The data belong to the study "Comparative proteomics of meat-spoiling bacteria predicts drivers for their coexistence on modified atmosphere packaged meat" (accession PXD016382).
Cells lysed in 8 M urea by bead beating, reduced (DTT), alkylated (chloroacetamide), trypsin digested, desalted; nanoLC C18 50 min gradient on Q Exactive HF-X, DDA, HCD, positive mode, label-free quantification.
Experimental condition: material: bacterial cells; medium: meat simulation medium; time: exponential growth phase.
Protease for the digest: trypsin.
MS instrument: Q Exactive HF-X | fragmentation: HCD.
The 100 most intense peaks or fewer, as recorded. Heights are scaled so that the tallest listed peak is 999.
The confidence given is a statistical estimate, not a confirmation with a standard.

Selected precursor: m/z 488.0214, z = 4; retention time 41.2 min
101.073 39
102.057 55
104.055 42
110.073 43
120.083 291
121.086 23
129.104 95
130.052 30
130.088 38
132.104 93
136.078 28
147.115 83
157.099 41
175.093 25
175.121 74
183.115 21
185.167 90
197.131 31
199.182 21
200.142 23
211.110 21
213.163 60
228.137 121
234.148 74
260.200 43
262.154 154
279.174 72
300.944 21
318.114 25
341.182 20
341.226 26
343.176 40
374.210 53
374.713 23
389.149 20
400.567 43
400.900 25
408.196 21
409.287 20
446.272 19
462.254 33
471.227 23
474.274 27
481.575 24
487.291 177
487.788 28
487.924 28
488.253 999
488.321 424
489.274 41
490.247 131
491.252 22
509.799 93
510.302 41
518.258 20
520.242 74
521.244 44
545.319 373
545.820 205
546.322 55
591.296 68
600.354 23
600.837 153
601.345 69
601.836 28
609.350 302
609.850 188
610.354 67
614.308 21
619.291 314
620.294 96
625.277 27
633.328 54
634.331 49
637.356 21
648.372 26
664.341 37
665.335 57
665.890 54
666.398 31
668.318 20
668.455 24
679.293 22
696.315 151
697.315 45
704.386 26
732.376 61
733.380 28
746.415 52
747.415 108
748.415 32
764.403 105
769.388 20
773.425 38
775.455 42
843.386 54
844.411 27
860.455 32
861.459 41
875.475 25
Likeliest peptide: REGFELQASRPQVIYR
Assignment confidence: high, 99%
Other candidates: -
Molecular formula: C86H137N27O25 | Error: +14.7 ppm | Bonds covered: 8 of 15 | Order taken from the database: R1-G3, S9-R10, P11-Y15
Peak annotations: 101.073 (Imm-Q), 102.057 (Imm-E), 120.083 (Imm-F), 121.086 (Imm-F M+1), 136.078 (Imm-Y), 175.121 (y_1), 343.176 (b_3), 462.254 (a_4), 490.247 (b_4), 491.252 (b_4 M+1), 509.799 (y_8(2+)), 510.302 (y_8(2+) M+1), 545.319 (y_9(2+)), 545.820 (y_9(2+) M+1), 546.322 (y_9(2+) M+2), 591.296 (a_5), 600.837 (y_10-NH3(2+)), 601.345 (internal PQVIY), 609.350 (y_10(2+)), 609.850 (y_10(2+) M+1), 610.354 (y_10(2+) M+2), 619.291 (b_5), 620.294 (b_5 M+1), 665.890 (y_11(2+)), 666.398 (y_11(2+) M+1), 704.386 (a_6), 732.376 (b_6), 733.380 (b_6 M+1), 775.455 (y_6)